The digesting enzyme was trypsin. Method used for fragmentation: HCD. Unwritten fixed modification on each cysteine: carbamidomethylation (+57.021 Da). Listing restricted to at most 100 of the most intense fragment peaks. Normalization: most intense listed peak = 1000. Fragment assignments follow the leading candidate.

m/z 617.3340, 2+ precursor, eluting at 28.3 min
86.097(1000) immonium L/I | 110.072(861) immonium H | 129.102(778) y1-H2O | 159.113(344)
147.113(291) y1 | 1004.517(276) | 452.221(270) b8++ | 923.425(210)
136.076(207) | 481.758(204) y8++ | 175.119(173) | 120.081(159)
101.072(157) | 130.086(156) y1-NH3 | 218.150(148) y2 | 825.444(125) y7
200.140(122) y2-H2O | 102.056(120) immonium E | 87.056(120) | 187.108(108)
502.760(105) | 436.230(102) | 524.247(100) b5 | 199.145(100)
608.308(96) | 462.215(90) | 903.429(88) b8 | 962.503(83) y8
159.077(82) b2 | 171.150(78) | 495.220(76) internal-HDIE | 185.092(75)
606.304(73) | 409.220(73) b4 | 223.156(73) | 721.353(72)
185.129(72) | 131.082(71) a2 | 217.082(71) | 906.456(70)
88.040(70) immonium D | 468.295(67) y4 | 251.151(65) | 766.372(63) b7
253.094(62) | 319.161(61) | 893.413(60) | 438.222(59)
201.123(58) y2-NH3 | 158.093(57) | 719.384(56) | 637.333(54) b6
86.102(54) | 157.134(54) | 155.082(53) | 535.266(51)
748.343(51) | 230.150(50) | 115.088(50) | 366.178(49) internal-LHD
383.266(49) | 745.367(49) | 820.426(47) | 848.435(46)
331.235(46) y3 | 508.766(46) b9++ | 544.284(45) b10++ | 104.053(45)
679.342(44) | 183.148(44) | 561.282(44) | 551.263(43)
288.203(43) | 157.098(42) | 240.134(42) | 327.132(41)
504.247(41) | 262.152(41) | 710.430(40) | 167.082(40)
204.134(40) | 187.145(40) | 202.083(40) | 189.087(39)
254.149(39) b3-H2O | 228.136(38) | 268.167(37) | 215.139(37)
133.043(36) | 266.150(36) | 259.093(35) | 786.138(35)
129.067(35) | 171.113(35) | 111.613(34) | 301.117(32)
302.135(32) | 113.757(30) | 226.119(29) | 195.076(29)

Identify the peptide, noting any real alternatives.
SALHDIEHLAK (prob. 99%)